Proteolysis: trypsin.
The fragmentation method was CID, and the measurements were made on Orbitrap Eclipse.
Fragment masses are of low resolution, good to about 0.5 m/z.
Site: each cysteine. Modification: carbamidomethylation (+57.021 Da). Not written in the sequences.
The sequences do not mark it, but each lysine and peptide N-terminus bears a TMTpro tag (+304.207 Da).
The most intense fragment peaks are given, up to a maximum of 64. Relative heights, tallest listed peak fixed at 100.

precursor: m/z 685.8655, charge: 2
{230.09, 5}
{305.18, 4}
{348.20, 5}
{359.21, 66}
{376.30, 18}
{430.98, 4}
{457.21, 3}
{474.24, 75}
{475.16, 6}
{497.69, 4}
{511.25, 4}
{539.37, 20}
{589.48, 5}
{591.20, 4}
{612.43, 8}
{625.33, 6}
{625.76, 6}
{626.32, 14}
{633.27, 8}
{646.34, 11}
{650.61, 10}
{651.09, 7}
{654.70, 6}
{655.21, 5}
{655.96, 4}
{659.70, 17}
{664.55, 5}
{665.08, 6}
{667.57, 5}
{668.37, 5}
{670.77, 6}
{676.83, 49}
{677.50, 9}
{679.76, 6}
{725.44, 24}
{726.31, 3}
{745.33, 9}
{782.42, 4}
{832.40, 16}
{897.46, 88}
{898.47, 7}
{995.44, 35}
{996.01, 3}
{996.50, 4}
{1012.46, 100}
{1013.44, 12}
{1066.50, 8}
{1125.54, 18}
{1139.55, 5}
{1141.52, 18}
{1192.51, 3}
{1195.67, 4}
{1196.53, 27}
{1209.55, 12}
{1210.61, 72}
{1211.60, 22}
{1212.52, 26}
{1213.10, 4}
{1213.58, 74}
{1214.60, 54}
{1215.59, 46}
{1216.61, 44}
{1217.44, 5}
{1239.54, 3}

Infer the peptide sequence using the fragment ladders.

The precursor ion at m/z 685.8655 carries charge 2+, so its neutral mass is 1369.716 Da.

From the C-terminus, the y series, with water plus one proton (19.018) as its origin:
y ion 359.21: +340.19 = a gap that this step does not resolve
y ion 474.24: +115.03 = D
y ion 646.34: +172.10 = a gap consistent with A + T, or D + G
y ion 745.33: +98.99 = V
y ion 832.40: +87.07 = S
y ion 995.44: +163.04 = Y
From the final y ion to the whole peptide (MH+): 375.28 = A with the terminal +304.21

b fragments, read from the N-terminus, starting with one proton (1.007):
b1 376.30: +375.29 = A with the terminal +304.21
b2 539.37: +163.07 = Y
b3 626.32: +86.95 = S
b4 725.44: +99.12 = V
b5 782.42: +56.98 = G
b6 897.46: +115.04 = D
b7 1012.46: +115.00 = D
b8 1125.54: +113.08 = L/I
b9 1196.53: +70.99 = A
Last b ion to MH+ minus water: 156.18 = R

So the match is AYSVGDDLAR, and its mass works out to 1369.716 Da. The ladders do not distinguish L from I.

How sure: high, 99%
Interpreted peaks:
mz,ion
1012.46,b7
897.46,b6
474.24,y4
359.21,y3
676.83,precursor-H2O²⁺
995.44,y9
1196.53,b9
725.44,b4
539.37,b2
1125.54,b8
376.30,b1
832.40,y8
626.32,b3
1013.44,b7 isotope
646.34,y6
745.33,y7
898.47,b6 isotope
475.16,y4 isotope
348.20,a1
782.42,b5
511.25,a2
726.31,b4 isotope
457.21,y4-NH3